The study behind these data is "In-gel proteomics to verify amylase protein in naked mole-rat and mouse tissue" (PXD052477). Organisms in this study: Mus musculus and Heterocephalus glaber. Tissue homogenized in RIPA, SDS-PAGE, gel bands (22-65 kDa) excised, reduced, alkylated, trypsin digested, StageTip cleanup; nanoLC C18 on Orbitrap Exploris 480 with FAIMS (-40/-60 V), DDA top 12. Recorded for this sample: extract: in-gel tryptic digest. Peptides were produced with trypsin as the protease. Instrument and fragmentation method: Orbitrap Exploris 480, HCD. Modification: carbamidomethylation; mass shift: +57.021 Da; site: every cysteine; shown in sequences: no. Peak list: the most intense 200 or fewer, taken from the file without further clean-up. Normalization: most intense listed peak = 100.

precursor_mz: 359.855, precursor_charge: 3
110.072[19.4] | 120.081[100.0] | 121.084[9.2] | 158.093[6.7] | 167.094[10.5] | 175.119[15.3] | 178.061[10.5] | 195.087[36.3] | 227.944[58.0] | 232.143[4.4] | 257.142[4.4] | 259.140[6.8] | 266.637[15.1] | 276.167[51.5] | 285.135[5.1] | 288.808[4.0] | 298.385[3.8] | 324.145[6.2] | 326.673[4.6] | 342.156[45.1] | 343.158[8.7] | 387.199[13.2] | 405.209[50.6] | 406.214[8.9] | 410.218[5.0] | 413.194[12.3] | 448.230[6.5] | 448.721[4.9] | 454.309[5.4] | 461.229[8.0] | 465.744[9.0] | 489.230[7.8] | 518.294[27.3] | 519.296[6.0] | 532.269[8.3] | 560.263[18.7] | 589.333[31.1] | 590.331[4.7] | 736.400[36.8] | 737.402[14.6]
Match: FGHFALETR - firm, 99%
Formula: C50H72N14O13 | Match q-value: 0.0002 | Organism: Heterocephalus glaber | Observed mass: 1076.543 Da
Assignments: 175.119 y1, 276.167 y2, 405.209 y3, 518.294 y4, 589.333 y5, 736.400 y6, 465.744 y8 2+, 342.156 b3, 489.230 b4, 560.263 b5, 158.093 y1-NH3, 259.140 y2-NH3, 387.199 y3-H2O, 324.145 b3-H2O, 461.229 a4, 532.269 a5, 167.094 int GH-CO, 195.087 int GH, 257.142 int HF-CO, 285.135 int HF, 413.194 int GHFA, 110.072 Imm-H, 120.081 Imm-F, 121.084 Imm-F isotope, 343.158 b3 isotope, 406.214 y3 isotope, 519.296 y4 isotope, 590.331 y5 isotope, 737.402 y6 isotope